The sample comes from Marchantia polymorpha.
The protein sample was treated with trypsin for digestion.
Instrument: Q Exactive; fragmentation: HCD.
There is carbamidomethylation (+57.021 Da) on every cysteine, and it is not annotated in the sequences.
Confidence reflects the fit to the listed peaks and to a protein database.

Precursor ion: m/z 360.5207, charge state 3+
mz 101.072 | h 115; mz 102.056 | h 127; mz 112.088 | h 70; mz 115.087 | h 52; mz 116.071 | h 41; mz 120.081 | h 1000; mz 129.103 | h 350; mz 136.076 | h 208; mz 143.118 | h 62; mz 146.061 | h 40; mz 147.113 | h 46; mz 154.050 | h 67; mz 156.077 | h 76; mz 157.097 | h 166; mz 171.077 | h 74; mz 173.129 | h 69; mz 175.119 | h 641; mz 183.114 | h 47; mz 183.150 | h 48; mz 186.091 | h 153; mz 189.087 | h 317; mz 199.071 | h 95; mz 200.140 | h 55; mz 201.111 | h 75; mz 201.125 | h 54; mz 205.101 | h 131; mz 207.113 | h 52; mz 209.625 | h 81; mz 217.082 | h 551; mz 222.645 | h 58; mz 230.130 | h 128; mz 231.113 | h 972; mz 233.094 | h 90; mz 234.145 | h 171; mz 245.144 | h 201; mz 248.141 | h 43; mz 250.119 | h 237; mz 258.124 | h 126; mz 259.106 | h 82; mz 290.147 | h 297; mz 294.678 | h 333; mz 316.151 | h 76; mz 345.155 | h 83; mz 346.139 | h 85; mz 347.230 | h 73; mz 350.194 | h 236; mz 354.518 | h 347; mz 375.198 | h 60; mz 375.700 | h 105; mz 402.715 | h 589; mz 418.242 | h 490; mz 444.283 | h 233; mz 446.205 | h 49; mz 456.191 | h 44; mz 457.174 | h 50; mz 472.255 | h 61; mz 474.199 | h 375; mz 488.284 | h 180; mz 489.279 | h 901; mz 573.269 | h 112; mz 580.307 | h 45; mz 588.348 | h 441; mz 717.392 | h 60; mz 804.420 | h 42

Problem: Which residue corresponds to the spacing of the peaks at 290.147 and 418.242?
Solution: Observed 128.095, residue mass 128.095, matched to lysine (K).

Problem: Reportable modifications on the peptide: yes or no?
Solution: No, nothing to report.

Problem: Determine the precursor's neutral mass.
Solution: From (m/z − 1.00728) × 3 we get 1078.540 Da.

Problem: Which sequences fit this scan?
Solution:
#1 QFSEVAKDR	high, 99%

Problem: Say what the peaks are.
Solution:
a1: 101.072
immonium E: 102.056
immonium R-NH3: 112.088
immonium F: 120.081
y1: 175.119
internal-SE-CO: 189.087
internal-SE-H2O: 199.071
internal-AK: 200.140
y3-NH3 2+: 201.111
y3 2+: 209.625
internal-SE: 217.082
y4 2+: 245.144
a2: 248.141
b2-H2O: 258.124
b2-NH3: 259.106
y2: 290.147
y5 2+: 294.678
internal-SEV: 316.151
b3-H2O: 345.155
b3-NH3: 346.139
y6-H2O 2+: 350.194
precursor-H2O 3+: 354.518
y7 2+: 402.715
y3: 418.242
y4-NH3: 472.255
b4-H2O: 474.199
y4: 489.279
b5-H2O: 573.269
y5: 588.348
y6: 717.392
y7: 804.420

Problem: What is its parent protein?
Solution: Small ribosomal subunit protein uS5c (AXG93_4346s1010, A0A176WU79), residues 294 to 302.

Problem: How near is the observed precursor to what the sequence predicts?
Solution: The calculated m/z is 360.5209, so the error is -0.4 ppm.

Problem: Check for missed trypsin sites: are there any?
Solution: Missed sites: 1, after K7.

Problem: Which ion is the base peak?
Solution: That's immonium F at m/z 120.081, in other words the immonium ion of phenylalanine.